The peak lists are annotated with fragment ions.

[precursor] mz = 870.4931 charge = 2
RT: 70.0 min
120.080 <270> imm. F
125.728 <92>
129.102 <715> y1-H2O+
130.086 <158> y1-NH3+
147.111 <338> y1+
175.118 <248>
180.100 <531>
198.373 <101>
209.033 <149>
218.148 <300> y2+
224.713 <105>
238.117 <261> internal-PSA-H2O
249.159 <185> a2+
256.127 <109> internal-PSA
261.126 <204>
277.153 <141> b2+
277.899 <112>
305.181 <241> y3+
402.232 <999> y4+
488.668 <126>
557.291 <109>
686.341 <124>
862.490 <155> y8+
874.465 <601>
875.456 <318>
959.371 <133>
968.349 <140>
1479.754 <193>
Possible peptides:
#1 YILHTHLFSLLPSAK, very likely
PTMs: none | Calculated mass: 1738.9770 Da | Precursor mass error: -3.1 ppm | Intensity explained: 54% | Cleavages seen: 6 of 14 | Protein match: Putative SAM-dependent methyltransferase (NITMOv2_3497, A0A0K2GGA7) | Residues: 66-80 | Taxon: Nitrospira moscoviensis | Order not shown by the fragments: Y1-I2, L3-L7, F8-L11

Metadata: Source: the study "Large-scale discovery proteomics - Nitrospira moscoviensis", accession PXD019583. This one is from Nitrospira moscoviensis. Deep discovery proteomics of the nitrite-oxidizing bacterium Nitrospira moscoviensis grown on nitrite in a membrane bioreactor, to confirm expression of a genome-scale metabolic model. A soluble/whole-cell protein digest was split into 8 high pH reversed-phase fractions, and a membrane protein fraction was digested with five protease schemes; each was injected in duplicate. Conditions of this sample: run type: fraction series; strain: M-1; genome: NZ_CP011801.1; material: cells; medium: NOB mineral salts medium with nitrite; setting: membrane bioreactor, steady state; extract: soluble protein fraction, high pH reversed-phase fractionated; fraction: high pH fraction 8. Protease used: trypsin. Data acquired on Q Exactive.